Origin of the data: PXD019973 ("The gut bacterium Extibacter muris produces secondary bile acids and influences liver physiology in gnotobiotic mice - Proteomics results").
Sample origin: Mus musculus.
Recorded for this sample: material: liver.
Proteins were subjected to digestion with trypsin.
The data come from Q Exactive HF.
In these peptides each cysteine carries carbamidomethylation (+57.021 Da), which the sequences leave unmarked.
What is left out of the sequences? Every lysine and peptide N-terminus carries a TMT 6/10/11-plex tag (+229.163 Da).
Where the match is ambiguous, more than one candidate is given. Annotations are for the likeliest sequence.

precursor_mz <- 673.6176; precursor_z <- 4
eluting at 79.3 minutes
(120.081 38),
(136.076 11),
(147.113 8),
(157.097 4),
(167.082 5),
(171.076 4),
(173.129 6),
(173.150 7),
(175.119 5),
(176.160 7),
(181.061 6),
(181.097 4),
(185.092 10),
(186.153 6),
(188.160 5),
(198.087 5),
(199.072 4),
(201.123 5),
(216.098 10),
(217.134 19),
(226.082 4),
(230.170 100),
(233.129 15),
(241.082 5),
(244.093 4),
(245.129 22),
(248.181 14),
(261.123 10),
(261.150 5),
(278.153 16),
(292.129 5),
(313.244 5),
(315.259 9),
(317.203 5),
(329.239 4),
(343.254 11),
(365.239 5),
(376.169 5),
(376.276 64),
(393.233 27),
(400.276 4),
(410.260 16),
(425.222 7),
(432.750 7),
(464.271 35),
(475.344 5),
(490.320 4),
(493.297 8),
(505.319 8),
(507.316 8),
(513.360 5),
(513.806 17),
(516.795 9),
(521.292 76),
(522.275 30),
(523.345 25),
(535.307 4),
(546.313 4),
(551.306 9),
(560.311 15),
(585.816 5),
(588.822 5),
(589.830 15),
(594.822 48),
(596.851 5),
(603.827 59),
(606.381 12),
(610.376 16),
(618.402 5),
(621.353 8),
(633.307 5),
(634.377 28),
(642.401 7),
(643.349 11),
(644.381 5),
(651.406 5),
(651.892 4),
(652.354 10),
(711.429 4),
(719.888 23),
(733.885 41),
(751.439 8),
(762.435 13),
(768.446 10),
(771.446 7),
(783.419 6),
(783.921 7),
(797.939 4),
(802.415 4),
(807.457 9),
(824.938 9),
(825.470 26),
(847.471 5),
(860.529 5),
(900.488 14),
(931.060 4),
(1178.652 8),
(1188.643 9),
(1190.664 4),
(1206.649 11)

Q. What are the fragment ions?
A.
y1	376.276
y2	523.345
y3	610.376
y4	711.429
y5	768.446
y6	825.470
b5(2+)	432.750
b7(2+)	516.795
b8(2+)	560.311
b9	1206.649
b9(2+)	603.827
b10(2+)	652.354
b11(2+)	733.885
b12(2+)	783.419
y6-H2O	807.457
b5-NH3	847.471
b8-H2O(2+)	551.306
b9-H2O	1188.643
b9-H2O(2+)	594.822
b10-H2O(2+)	643.349
b13-H2O(2+)	824.938
a9	1178.652
int. GGT-H2O	198.087
int. GGT	216.098
immonium F	120.081
immonium Y	136.076
whole tag	230.170
b12(2+) 13C	783.921

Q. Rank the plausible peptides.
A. FRPSFPASSPYVTTVGGTSFK (99%)

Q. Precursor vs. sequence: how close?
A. Error -2.3 ppm vs. calculated m/z 673.6191.

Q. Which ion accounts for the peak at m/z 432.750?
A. m/z 432.750 = b5(2+); the first 5 residues (FRPSF), charge 2+.

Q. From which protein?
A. Tripeptidyl-peptidase 1 (Tpp1, O89023), residues 373 to 393 (shared; other genes: 1).